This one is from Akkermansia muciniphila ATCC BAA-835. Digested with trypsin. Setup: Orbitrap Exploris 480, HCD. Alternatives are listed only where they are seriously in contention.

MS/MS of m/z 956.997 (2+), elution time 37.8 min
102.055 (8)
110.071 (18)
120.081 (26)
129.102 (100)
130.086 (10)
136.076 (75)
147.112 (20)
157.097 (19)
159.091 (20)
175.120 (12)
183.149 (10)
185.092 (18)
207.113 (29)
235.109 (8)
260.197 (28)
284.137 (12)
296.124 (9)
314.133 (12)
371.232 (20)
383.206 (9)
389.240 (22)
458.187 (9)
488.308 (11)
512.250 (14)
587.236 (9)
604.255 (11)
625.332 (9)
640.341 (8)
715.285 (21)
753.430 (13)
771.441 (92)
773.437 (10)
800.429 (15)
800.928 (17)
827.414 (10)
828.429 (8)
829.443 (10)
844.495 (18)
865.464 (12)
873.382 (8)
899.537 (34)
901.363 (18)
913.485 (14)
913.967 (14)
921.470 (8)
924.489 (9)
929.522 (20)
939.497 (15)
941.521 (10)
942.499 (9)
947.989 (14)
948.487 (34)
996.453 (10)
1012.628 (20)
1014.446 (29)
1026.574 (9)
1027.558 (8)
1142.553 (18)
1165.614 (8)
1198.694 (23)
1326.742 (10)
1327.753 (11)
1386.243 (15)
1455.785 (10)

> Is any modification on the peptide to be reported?
No reportable modification.

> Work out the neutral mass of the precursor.
1911.979 Da, found by subtracting 1.00728 from the m/z and multiplying the difference by 2.

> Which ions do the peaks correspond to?
102.055 [imm(E)] | 129.102 [y1-H2O] | 130.086 [y1-NH3] | 147.112 [y1] | 157.097 [a2] | 159.091 [imm(W)] | 185.092 [b2] | 260.197 [y2] | 284.137 [PW internal] | 296.124 [b3-H2O] | 314.133 [b3] | 371.232 [y3-H2O] | 383.206 [PWV internal] | 389.240 [y3] | 458.187 [b5] | 488.308 [y4] | 512.250 [PWVE internal] | 587.236 [b6] | 625.332 [PWVEL internal] | 715.285 [b7] | 753.430 [y6-H2O] | 771.441 [y6] | 800.429 [y13(2+)] | 800.928 [y13(2+) iso1] | 827.414 [b14(2+)] | 899.537 [y7] | 901.363 [b8] | 913.485 [y15(2+)] | 947.989 [precursor-H2O(2+)] | 948.487 [precursor-NH3(2+)] | 996.453 [b9-H2O] | 1012.628 [y8] | 1014.446 [b9] | 1142.553 [b10] | 1198.694 [y9] | 1326.742 [y10] | 1327.753 [y10 iso1] | 1455.785 [y11]

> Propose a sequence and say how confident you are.
SPEGSEQWLKPWVELK (0.99)

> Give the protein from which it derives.
PUA domain containing protein (Amuc_1818, B2UN25), residues 39 to 54.

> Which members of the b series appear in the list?
b2, b3, b5, b6, b7, b8, b9, b10 and b14.

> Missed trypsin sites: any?
None were missed.

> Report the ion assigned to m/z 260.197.
The ion at m/z 260.197 is y2, corresponding to the last 2 residues (LK), charge 1+.